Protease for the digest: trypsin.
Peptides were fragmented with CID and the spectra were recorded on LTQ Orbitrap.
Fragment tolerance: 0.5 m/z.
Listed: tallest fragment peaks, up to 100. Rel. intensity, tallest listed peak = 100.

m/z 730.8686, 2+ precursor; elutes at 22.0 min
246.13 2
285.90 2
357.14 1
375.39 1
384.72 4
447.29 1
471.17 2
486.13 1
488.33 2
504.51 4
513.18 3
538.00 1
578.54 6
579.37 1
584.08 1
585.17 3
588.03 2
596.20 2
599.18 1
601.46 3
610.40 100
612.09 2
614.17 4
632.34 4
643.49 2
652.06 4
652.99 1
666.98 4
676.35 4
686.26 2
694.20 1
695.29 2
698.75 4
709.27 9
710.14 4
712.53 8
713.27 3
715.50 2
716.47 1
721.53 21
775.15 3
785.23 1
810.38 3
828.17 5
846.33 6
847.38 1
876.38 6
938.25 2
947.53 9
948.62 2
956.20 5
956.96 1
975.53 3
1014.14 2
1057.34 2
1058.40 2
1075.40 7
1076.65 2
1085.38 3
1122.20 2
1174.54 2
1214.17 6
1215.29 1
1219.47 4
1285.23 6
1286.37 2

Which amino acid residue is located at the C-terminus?
Arginine (R)

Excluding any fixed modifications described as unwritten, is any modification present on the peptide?
Yes. On the peptide: oxidation on M5.

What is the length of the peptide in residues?
Length: 15 residues.

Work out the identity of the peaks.
y7 (676.35) | y9 (876.38) | y10 (975.53) | y10++ (488.33) | y12 (1219.47) | y12++ (610.40) | y13++ (666.98) | y14++ (695.29) | b6 (585.17) | prec-H2O++ (721.53)

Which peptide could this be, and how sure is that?
AGIPM[Oxidation]VTVNDSGGAR
Certainty: high, 90%

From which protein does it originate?
Carboxyl transferase (Amuc_0201, B2UM96), residues 121 to 135.

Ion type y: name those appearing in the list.
y7, y9, y10, y12, y13 and y14.